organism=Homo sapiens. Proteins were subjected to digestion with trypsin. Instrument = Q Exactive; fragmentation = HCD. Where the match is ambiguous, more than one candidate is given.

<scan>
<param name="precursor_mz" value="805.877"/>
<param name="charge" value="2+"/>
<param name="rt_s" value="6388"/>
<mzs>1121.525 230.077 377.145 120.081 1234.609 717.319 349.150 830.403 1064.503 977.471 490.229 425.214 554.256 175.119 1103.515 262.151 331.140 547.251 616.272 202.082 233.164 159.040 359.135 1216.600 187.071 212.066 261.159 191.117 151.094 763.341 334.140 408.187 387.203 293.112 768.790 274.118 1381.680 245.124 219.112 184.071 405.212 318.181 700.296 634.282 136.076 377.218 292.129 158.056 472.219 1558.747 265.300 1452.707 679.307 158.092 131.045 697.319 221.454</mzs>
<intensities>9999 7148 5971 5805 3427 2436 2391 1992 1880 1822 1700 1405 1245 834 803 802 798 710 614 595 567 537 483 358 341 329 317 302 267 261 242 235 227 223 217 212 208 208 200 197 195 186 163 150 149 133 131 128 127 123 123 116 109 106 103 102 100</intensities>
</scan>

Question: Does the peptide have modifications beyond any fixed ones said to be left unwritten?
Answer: Yes. To report: carbamylation on the N-terminus.

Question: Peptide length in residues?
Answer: A total of 13 residues.

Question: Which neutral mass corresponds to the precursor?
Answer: The calculation (m/z − 1.00728) × 2 returns 1609.739 Da.

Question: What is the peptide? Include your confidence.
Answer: (carb)-DAFLGSFLYEYSR 0.85

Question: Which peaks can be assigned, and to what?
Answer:
ion	m/z
imm F	120.081
a1	131.045
imm Y	136.076
y1-NH3	158.092
b1	159.040
y1	175.119
internal AF-CO	191.117
a2	202.082
b2-H2O	212.066
internal AF	219.112
b2	230.077
internal FL-CO	233.164
y2-NH3	245.124
internal FL	261.159
y2	262.151
internal GSF-H2O	274.118
internal GSF	292.129
internal YE	293.112
internal FLG	318.181
a3	349.150
b3-H2O	359.135
b3	377.145
internal FLGS	405.212
y3-NH3	408.187
y3	425.214
b4-H2O	472.219
b4	490.229
b5	547.251
y4	554.256
b6-H2O	616.272
b6	634.282
y5-NH3	700.296
y5	717.319
b7-H2O	763.341
y6	830.403
y7	977.471
y8	1064.503
y9-H2O	1103.515
y9	1121.525
y10-H2O	1216.600
y10	1234.609
y11	1381.680
y12	1452.707

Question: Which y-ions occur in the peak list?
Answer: y1, y2, y3, y4, y5, y6, y7, y8, y9, y10, y11 and y12.

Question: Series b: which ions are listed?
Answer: b1, b2, b3, b4, b5 and b6.

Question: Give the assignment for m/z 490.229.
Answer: The peak at m/z 490.229 comes from b4, that is, the first 4 residues (DAFL), charge 1+.

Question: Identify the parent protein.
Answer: Albumin (ALB, P02769, Bos taurus), residues 347 to 359.